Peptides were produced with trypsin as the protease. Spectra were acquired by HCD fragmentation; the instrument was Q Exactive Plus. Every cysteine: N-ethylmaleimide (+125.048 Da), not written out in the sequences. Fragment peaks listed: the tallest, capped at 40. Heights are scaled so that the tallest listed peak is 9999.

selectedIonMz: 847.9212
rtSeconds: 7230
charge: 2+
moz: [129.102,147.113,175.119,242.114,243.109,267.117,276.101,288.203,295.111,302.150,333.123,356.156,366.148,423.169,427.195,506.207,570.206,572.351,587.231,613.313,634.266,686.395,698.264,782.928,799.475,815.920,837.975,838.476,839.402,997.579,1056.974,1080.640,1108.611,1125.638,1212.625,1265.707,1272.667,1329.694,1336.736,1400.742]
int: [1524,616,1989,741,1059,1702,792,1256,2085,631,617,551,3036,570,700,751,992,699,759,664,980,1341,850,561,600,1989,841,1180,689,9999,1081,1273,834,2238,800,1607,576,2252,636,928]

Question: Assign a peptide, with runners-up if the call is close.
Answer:
  M[+15.9949]FAGM[+15.9949]QPTLNNAVLR (99%)

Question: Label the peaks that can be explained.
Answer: y1 (175.12), a2 (267.12), M[+15.9949]Q internal (276.10), y2 (288.20), b2 (295.11), b3-CH4SO (302.15), GM[+15.9949]Q internal (333.12), b3 (366.15), b4 (423.17), b5-CH4SO (506.21), b5 (570.21), y5 (572.35), b6-CH4SO (634.27), y6 (686.40), b6 (698.26), y7 (799.48), p-CH4SO++ (815.92), p-NH3++ (839.40), y9 (997.58), y10-NH3 (1108.61), y10 (1125.64), y11 (1272.67), y12 (1329.69), y13-CH4SO (1336.74), y13 (1400.74)

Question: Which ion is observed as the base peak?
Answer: m/z 997.579 is identified as y9, representing the last 9 residues (PTLNNAVLR), charge 1+.

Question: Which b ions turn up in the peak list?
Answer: b2, b3, b4, b5 and b6.

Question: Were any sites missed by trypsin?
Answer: No.

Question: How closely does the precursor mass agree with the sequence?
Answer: Error -0.1 ppm vs. calculated m/z 847.9213.